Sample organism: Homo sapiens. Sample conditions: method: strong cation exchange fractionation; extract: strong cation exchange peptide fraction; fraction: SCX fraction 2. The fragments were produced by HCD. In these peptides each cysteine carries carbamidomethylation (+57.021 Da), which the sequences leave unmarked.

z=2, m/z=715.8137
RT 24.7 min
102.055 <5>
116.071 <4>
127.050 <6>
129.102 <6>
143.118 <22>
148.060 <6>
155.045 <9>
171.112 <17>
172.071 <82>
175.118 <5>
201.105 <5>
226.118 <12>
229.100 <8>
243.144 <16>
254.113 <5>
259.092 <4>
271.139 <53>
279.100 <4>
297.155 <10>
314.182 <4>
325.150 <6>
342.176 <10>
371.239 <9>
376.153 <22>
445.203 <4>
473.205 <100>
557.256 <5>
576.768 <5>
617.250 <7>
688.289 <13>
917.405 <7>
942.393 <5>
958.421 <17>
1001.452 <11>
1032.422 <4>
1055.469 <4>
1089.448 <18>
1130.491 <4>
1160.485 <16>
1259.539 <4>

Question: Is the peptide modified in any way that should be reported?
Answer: Negative.

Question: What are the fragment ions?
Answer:
148.06: y1
279.10: y2
376.15: y3
473.21: y4
917.41: y8
1032.42: y9
1089.45: y10
1160.49: y11
172.07: b2
271.14: b3
342.18: b4
958.42: b10
1055.47: b11
576.77: b12^2+
155.05: b2-17
254.11: b3-17
325.15: b4-17
243.14: a3
314.18: a4
143.12: VA-28 internal
171.11: VA internal
201.11: PM-28 internal
229.10: PM internal
445.20: DSKN internal
102.06: E immonium

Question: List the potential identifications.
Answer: GNVAGDSKNDPPME
Assignment confidence: 99%

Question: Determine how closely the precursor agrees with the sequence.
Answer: Theory gives m/z 715.8145; the error is then -1.1 ppm.

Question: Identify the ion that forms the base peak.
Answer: The ion y4 accounts for m/z 473.205: the last 4 residues (PPME), charge 1+.

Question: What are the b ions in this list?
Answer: b2, b3, b4, b10, b11 and b12.